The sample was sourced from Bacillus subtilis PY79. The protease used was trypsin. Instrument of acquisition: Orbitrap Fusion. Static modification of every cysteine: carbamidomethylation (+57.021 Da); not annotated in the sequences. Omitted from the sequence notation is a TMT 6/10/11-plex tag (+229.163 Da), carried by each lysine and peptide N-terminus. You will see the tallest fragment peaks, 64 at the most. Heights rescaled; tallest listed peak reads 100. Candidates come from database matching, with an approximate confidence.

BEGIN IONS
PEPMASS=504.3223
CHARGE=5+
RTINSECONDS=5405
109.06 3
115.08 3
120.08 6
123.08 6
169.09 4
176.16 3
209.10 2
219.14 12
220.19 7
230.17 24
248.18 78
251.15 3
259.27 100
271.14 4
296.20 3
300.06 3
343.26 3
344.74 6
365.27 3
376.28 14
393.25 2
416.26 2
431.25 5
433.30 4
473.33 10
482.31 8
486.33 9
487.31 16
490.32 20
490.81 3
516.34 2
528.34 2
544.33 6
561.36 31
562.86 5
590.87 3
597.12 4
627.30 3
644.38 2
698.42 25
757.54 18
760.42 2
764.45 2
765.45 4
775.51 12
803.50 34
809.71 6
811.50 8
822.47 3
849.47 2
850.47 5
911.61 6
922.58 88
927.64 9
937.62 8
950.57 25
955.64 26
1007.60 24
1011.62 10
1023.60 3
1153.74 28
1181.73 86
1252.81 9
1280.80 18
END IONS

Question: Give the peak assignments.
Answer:
376.28  y1 +K
433.30  y2 +G
490.32  y3 +G
561.36  y4 +A
698.42  y5 +H
811.50  y6 +L
1011.62  y8 +TV
562.86  y9^2+ +L
343.26  b1 +L
757.54  b3 +GK
955.64  b5 +PT
1181.73  b7 +PE
1280.80  b8 +V
544.33  y4-17
937.62  b5-18
927.64  a5
1153.74  a7
1252.81  a8
230.17  tag ion

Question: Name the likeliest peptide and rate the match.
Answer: LGKPTPEVILTVLHAGGK
Posterior probability: 99%

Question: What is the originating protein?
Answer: DNA topoisomerase 4 subunit B (parE, Q59192), residues 88 to 105.

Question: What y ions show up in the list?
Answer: y1, y2, y3, y4, y5, y6, y8 and y9.

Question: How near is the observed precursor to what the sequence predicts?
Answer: The mass error is +3.5 ppm, as the calculated m/z is 504.3205.